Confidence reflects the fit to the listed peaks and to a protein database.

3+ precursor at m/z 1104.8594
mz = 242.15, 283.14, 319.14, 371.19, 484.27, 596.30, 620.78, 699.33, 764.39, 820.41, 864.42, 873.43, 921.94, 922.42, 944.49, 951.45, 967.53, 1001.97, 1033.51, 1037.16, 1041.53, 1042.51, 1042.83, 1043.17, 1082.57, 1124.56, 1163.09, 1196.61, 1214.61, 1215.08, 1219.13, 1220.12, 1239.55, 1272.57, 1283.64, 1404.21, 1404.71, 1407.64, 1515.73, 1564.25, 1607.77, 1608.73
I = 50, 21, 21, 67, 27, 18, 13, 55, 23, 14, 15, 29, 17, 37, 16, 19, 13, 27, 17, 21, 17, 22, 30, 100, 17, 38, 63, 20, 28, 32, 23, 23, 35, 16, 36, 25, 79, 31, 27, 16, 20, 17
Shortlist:
1. NAPPFLEDPSQ[+0.9840]LPPKDGTPAPGYPSYQQYH - moderate
2. NAPPFLEDPSQLPPKDGTPAPGYPSYQQYH picked at isotope +1 - very weak
Protein: Mitochondrial import inner membrane translocase subunit Tim17-B (TIMM17B, O60830)
Protein positions: 143-172
Labelled peaks (first sequence): 319.14 = y2; 922.42 = y7; 1239.55 = y10; 1407.64 = y12; 1001.97 = y18 2+; 1215.08 = y22 2+; 1272.57 = y23 2+; 1515.73 = y27 2+; 1564.25 = y28 2+; 1043.17 = y28 3+; 283.14 = b3; 596.30 = internal PPKDGT; 699.33 = internal PPFLED

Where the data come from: The study covers Homo sapiens and Mus musculus. The proteins were cleaved with trypsin. The data come from Q Exactive.